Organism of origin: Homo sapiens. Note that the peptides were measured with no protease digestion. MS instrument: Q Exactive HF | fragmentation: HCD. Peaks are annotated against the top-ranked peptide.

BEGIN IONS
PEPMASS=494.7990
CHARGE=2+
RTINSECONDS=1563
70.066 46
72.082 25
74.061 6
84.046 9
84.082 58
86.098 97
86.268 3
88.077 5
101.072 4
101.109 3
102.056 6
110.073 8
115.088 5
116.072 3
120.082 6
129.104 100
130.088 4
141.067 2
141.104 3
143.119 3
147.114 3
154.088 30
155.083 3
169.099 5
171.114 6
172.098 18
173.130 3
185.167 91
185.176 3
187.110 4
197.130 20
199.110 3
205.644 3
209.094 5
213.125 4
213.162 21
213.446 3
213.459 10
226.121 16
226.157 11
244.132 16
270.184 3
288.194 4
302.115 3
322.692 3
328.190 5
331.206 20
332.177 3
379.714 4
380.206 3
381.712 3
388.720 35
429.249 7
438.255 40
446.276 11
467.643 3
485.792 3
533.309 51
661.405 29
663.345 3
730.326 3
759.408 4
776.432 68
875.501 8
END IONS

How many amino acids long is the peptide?
9 amino acid residues.

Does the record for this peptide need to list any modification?
No.

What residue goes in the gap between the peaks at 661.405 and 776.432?
They sit 115.027 apart, and that matches aspartate (D) (residue mass 115.027).

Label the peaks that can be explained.
y4 at 446.276; y5 at 533.309; y6 at 661.405; y6++ at 331.206; y7 at 776.432; y7++ at 388.720; y8 at 875.501; y8++ at 438.255; b2 at 213.162; b3 at 328.190; b8++ at 429.249; y6-NH3++ at 322.692; y7-NH3 at 759.408; y7-H2O++ at 379.714; y7-NH3++ at 380.206; a2 at 185.167; precursor-H2O++ at 485.792; int DK at 244.132; Imm-V at 72.082; Imm-T at 74.061; Imm-K-NH3 at 84.082; Imm-L/I at 86.098; Imm-K at 101.109

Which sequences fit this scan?
IVDKSGRTL 99%